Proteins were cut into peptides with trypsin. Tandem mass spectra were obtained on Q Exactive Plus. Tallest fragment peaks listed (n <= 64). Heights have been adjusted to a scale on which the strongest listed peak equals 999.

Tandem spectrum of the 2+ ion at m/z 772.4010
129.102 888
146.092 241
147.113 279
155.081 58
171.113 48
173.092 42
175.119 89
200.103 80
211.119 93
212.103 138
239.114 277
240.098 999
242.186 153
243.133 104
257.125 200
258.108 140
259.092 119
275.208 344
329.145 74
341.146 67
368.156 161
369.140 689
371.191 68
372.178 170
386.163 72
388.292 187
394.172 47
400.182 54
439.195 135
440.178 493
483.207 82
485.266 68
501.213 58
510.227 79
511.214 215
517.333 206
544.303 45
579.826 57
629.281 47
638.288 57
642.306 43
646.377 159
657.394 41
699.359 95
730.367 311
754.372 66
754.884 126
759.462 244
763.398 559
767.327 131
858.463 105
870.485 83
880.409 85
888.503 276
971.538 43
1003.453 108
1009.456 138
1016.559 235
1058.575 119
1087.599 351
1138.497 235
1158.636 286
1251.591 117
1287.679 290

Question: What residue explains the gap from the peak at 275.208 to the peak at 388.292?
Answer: The interval measures 113.084 and matches leucine or isoleucine (L/I), residue mass 113.084.

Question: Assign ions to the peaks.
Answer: y1 at 147.11, y2 at 275.21, y3 at 388.29, y4 at 517.33, y5 at 646.38, y6 at 759.46, y7 at 888.50, y8 at 1016.56, y9 at 1087.60, y9(2+) at 544.30, y10 at 1158.64, y10(2+) at 579.83, y11 at 1287.68, b2 at 257.13, b3 at 386.16, y1-18 at 129.10, y7-18 at 870.49, b2-18 at 239.11, b2-17 at 240.10, b3-18 at 368.16, b3-17 at 369.14, b4-18 at 439.20, b4-17 at 440.18, b5-18 at 510.23, b5-17 at 511.21, b6-18 at 638.29, b7-18 at 767.33, b8-18 at 880.41, b9-18 at 1009.46, b10-18 at 1138.50, b11-18 at 1251.59, parent-18(2+) at 763.40, internal AQ at 200.10, internal LK at 242.19, internal EL at 243.13, internal QE at 258.11, internal EE at 259.09, internal QEA at 329.15, internal QEL at 371.19, internal ELE at 372.18, internal QEAA at 400.18

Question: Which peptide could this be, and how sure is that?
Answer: QQEAAQELEELKK
Probability: 0.99
Next best: none found

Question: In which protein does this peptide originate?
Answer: Caldesmon 1 (CALD1, A0A8I3RXG5), residues 524 to 536; it is shared, with other genes numbering 4.

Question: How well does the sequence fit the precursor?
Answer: -1.0 ppm, based on a calculated m/z of 772.4018.